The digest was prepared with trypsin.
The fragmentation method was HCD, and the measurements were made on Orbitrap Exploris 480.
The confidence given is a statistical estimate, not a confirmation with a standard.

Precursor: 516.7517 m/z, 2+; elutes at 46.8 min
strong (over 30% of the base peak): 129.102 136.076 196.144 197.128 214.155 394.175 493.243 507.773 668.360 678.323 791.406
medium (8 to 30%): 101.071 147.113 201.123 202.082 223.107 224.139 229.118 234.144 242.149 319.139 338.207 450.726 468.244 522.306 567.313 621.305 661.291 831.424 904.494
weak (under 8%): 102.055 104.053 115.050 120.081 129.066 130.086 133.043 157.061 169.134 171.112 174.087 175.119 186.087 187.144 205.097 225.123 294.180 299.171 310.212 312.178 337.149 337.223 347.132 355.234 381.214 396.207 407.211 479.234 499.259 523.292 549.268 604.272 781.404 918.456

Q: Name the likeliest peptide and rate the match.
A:
1. GGSYTVSSFK, near certain, 99%

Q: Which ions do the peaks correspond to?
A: 147.11 = y1+, 294.18 = y2+, 381.21 = y3+, 468.24 = y4+, 567.31 = y5+, 668.36 = y6+, 831.42 = y7+, 918.46 = y8+, 115.05 = b2+, 202.08 = b3+, 129.10 = y1-H2O+, 130.09 = y1-NH3+, 407.21 = y7-H2O++, 450.73 = y8-H2O++, 479.23 = y9-H2O++, 347.13 = b4-H2O+, 174.09 = a3+, 120.08 = Imm-F, 136.08 = Imm-Y
Probably co-isolated: QLLGQVC(+57.02)SK (2+, m/z 516.78): 234.14 = y2+, 242.15 = b2+, 355.23 = b3+, 394.18 = y3+, 493.24 = y4+, 621.31 = y5+, 678.32 = y6+, 791.41 = y7+, 904.49 = y8+